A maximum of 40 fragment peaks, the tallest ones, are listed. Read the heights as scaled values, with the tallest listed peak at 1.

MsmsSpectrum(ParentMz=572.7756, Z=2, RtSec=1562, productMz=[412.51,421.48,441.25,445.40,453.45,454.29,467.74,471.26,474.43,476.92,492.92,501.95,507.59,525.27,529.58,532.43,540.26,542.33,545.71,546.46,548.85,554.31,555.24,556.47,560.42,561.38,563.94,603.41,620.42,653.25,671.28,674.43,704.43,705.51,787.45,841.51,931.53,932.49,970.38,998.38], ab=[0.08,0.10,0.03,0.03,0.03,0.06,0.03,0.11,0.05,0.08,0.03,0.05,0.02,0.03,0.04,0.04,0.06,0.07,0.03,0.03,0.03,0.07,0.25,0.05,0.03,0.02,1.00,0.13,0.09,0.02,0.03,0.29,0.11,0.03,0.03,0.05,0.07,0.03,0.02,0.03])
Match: SSEHTEWIR
How sure: high
Monoisotopic mass: 1143.5309 Da; Precursor error: +5.0 ppm; Cleavages seen: 4 of 8; Protein match: Receptor-type tyrosine-protein phosphatase N2 (CGI_10022110, K1RD42); Organism: Magallana gigas; Stretches of unproven order: S1-E3, W7-R9
Ion assignments: 412.51 y6-H2O++, 421.48 y6++, 441.25 b4, 474.43 y3, 476.92 y7-H2O++ or b8-H2O++, 542.33 b5, 563.94 parent-H2O++, 603.41 y4, 653.25 b6-H2O, 671.28 b6, 704.43 y5, 705.51 y5 M+1, 841.51 y6

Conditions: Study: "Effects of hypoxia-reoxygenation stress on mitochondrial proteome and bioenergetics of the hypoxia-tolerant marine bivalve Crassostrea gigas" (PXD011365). Sample organism: Magallana gigas. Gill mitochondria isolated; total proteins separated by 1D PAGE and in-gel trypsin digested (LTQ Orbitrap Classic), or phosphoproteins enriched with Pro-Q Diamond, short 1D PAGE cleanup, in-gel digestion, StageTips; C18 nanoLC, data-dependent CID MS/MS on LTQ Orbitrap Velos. The sample: material: gill mitochondria. The protease here was trypsin. Ion dissociation was performed by CID. Fragment m/z values are accurate only to about 0.5.